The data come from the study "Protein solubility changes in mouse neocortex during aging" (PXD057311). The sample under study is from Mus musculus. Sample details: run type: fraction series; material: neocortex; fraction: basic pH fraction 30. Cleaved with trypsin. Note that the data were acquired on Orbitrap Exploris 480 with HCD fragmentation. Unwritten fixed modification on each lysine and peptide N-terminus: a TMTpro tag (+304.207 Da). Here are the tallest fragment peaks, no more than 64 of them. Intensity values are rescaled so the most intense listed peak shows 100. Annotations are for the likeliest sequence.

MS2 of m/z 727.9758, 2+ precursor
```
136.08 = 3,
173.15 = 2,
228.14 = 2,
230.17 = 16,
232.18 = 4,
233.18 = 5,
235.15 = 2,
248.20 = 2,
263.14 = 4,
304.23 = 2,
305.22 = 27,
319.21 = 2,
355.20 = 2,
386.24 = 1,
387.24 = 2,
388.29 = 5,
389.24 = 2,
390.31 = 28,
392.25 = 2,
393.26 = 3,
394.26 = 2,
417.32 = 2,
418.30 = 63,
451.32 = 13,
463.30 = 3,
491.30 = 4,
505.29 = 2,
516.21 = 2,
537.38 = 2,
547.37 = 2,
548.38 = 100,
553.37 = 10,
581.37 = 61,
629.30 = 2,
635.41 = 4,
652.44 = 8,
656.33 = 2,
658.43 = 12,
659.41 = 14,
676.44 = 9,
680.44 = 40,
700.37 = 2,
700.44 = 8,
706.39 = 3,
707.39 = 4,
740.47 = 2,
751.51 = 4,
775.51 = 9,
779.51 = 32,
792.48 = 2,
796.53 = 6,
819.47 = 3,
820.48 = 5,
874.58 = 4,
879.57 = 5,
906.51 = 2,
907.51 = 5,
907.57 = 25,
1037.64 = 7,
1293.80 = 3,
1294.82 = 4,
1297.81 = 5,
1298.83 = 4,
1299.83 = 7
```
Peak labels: y2 = 548.38, b1 = 418.30, b2 = 581.37, b3 = 680.44, b4 = 779.51, a1 = 390.31, whole tag = 305.22, b5 = 907.57, y3-NH3 = 659.41, y1 = 451.32, y3-H2O = 658.43, a2 = 553.37, y4 = 775.51, y3 = 676.44, a3 = 652.44, y6 = 1037.64, a5 = 879.57, y5 = 874.58, internal YV = 263.14, a4 = 751.51, Y immonium = 136.08, internal VQ = 228.14, internal YV-CO = 235.15
Match: IYVVQPK (high, 90%)
Chemical formula: C57[13C]14H117N11[15N]4O16 | Calculated monoisotopic mass: 1453.9154 Da | Intensity explained: 77% | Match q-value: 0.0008 | Protein match: C-Jun-amino-terminal kinase-interacting protein 4 (Spag9, Q58A65) | Neutral mass: 1453.937 Da